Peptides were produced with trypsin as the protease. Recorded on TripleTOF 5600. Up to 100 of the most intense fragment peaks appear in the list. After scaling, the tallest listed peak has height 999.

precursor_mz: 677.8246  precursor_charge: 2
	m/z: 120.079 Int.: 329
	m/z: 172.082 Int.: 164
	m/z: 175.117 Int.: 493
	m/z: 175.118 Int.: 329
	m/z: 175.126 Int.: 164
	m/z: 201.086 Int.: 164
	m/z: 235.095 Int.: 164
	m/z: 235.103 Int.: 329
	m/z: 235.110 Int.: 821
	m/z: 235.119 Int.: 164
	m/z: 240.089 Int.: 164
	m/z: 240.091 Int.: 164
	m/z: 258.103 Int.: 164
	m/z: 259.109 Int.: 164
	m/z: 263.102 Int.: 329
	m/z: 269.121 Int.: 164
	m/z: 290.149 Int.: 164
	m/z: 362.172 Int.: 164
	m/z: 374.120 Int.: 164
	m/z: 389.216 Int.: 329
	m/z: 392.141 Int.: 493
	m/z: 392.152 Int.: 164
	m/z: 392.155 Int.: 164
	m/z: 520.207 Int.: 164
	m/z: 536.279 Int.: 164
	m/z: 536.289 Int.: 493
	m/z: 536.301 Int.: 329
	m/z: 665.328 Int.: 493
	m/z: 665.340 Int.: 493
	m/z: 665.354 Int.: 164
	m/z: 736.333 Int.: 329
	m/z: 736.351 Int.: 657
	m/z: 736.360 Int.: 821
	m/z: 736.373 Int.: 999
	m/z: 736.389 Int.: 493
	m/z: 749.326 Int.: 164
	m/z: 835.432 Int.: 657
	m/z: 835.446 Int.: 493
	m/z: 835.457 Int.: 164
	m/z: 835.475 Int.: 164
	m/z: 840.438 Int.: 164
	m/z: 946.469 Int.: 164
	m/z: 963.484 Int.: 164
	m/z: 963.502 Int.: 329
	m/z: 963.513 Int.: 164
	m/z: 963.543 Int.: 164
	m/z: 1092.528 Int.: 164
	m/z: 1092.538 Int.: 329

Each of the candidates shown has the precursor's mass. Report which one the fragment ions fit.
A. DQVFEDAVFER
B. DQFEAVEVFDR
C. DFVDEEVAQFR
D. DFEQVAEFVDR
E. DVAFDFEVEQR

The answer is D, DFEQVAEFVDR. Matched b and y ions per candidate: 2 for A, 6 for B, 4 for C, 12 for D and 1 for E.

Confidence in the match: almost certain, 99%
Ion assignments:
235.110: a2
736.360: y6
835.432: y7
392.141: b3
665.328: y5
120.079: imm. F
175.118: y1
263.102: b2
389.216: y3
290.149: y2
362.172: internal FVD
520.207: b4
536.279: y4
946.469: y8-17
963.484: y8
1092.528: y9